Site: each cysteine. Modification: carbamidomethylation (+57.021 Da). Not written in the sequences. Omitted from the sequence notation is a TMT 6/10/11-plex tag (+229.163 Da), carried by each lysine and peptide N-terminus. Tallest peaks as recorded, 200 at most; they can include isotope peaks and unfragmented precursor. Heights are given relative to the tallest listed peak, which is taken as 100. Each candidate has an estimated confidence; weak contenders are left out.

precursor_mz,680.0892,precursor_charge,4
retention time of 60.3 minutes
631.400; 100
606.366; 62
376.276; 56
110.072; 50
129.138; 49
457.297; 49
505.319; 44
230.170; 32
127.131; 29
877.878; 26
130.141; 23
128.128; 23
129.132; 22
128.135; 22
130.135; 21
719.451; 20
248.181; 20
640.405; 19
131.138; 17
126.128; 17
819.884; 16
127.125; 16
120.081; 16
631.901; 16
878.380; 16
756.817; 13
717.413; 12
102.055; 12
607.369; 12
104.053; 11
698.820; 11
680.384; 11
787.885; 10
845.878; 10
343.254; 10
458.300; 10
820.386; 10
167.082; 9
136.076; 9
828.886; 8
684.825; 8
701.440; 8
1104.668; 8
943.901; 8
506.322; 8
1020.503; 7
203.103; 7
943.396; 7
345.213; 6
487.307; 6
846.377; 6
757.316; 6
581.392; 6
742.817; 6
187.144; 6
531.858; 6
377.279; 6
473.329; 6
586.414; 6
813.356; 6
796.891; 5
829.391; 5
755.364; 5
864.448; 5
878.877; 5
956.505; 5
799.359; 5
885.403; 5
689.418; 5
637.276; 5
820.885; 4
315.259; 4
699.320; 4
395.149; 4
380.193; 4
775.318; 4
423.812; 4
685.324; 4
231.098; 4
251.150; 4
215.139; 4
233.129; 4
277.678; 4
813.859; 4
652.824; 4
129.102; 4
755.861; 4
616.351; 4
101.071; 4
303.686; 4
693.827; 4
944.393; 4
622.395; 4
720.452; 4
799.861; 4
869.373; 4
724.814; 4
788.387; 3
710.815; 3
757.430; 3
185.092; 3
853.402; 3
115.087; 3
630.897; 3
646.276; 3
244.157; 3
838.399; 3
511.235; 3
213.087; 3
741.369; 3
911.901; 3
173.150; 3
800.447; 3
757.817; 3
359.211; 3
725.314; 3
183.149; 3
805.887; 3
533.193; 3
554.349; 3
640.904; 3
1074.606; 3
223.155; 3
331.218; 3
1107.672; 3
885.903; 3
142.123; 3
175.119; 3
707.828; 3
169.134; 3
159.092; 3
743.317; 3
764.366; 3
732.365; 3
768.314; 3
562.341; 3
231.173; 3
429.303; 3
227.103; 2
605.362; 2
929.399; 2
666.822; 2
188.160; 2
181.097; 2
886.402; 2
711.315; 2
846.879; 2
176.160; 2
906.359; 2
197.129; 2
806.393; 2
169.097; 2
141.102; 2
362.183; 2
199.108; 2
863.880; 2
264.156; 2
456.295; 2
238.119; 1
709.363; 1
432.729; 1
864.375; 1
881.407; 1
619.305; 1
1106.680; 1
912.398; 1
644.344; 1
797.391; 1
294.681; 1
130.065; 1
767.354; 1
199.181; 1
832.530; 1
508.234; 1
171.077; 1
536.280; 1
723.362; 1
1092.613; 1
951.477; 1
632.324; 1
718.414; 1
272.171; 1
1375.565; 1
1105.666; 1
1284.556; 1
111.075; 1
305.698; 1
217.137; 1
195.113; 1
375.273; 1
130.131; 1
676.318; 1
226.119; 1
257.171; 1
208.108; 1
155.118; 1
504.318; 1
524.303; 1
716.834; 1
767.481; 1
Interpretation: INPYM[Oxidation]SS[Phospho]PCHIEMILTEK
P(correct): 0.80
Other contenders: INPYM[Oxidation]S[Phospho]SPCHIEMILTEK, 0.20
Neutral mass: 2716.328 Da
Fragment assignments for the first candidate: 606.37: y3, 376.28: y1, 110.07: imm. H, 129.14: tag reporter, 457.30: b2, 505.32: y2, 230.17: tag ion, 127.13: tag reporter, 877.88: b12^2+, 130.14: tag reporter, 128.13: tag reporter, 129.13: tag reporter, 128.14: tag reporter, 130.14: tag reporter, 719.45: y4, 131.14: tag reporter, 126.13: tag reporter, 127.13: tag reporter, 878.38: b12^2+ 13C, 756.82: b10^2+, 717.41: b4, 102.06: imm. E, 607.37: y3 13C, 104.05: imm. M, 343.25: b1, 458.30: b2 13C, 136.08: imm. Y, 828.89: b12-98^2+, 701.44: y4-18, 943.90: b13^2+ 13C, 506.32: y2 13C, 1020.50: b7-98, 203.10: internal TE-28, 943.40: b13^2+, 487.31: y2-18, 757.32: b10^2+ 13C, 187.14: internal LT-28, 377.28: y1 13C, 813.36: b11^2+, 829.39: b12-98^2+ 13C, 864.45: b5, 878.88: b12^2+ 13C2, 689.42: a4, 637.28: internal PCHIE, 315.26: a1, 395.15: internal PCH, 380.19: internal HIE, 231.10: internal TE, 251.15: internal HI, 215.14: internal LT, 813.86: b11^2+ 13C, 303.69: y3^2+, 720.45: y4 13C, 244.16: y2-18^2+, 511.24: internal HIEM, 213.09: internal TE-18, 800.45: b5-64, 757.82: b10^2+ 13C2, 554.35: b3, 1074.61: y7-18, 223.16: internal HI-28, 707.83: b10-98^2+, 764.37: b11-98^2+, 768.31: internal PCHIEM, 231.17: tag ion 13C, 429.30: a2, 197.13: internal LT-18, 362.18: internal HIE-18, 294.68: y3-18^2+, 832.53: y5, 508.23: internal PCHI, 1092.61: y7, 951.48: b6, 718.41: b4 13C, 1375.57: b9, 111.08: imm. H 13C, 130.13: tag reporter

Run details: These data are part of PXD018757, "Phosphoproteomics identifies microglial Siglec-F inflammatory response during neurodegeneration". The biological material was derived from Mus musculus. Phosphoproteomics of mouse models of neurodegeneration (CK-p25, 5XFAD, Tau P301S) in hippocampus and cortex, compared with wild-type or control mice. TMT-multiplexed peptides were enriched for phosphotyrosine, MAPK/CDK substrate motifs or global phosphopeptides. Urea lysis, trypsin digestion, TMT 6/10-plex labelling, pTyr IP plus IMAC, pSer/pThr motif IP, high-pH fractionation, Fe-NTA; nanoLC-MS/MS on Q Exactive Plus/HF-X Orbitrap, HCD. Recorded for this sample: method: TMT labelled, phosphopeptide enrichment, LC-MS/MS. The peptides result from digestion with trypsin. Fragment ions were generated by HCD.